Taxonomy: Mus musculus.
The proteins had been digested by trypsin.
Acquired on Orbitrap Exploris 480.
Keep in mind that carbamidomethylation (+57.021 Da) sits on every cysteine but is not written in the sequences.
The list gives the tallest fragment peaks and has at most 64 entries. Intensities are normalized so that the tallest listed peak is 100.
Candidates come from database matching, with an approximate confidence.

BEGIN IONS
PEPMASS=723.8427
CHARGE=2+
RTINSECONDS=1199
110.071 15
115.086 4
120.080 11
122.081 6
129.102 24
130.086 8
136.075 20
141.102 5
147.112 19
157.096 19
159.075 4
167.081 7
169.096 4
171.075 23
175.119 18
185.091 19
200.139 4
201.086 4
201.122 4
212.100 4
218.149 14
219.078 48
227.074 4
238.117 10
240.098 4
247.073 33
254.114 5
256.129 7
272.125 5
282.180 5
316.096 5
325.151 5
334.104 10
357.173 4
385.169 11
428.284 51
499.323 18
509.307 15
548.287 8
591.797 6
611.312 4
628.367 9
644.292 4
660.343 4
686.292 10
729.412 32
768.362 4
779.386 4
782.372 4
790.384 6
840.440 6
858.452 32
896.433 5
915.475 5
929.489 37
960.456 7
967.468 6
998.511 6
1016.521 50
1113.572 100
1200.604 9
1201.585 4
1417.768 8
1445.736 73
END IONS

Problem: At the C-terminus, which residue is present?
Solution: Lysine, written K.

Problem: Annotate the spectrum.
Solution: y1-H2O = 129.10, y1-NH3 = 130.09, internal-AP-CO = 141.10, y1 = 147.11, internal-SP-CO = 157.10, internal-SA = 159.08, internal-SP-H2O = 167.08, internal-AP = 169.10, internal-SP = 185.09, y2-H2O = 200.14, internal-AE = 201.09, y2-NH3 = 201.12, y2 = 218.15, a2 = 219.08, internal-PSA-H2O = 238.12, b2 = 247.07, internal-SPS-H2O = 254.11, internal-PSA = 256.13, internal-SPS = 272.13, internal-APL = 282.18, b3-H2O = 316.10, b3 = 334.10, internal-PSAE = 385.17, y4 = 428.28, y5 = 499.32, y11-H2O++ = 548.29, y12-H2O++ = 591.80, y6 = 628.37, y7 = 729.41, y8-H2O = 840.44, y8 = 858.45, y9 = 929.49, y10-H2O = 998.51, y10 = 1016.52, y11 = 1113.57, y12 = 1200.60

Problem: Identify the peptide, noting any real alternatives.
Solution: DMSPSAETEAPLAK (99%)

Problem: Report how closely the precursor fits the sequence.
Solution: Using the theoretical m/z of 723.8427, one obtains an error of 0.0 ppm.

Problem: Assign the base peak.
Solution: At m/z 1113.572: y11, corresponding to the last 11 residues (PSAETEAPLAK), charge 1+.

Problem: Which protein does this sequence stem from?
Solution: Microtubule-associated protein 4 (Map4, P27546), residues 515 to 528.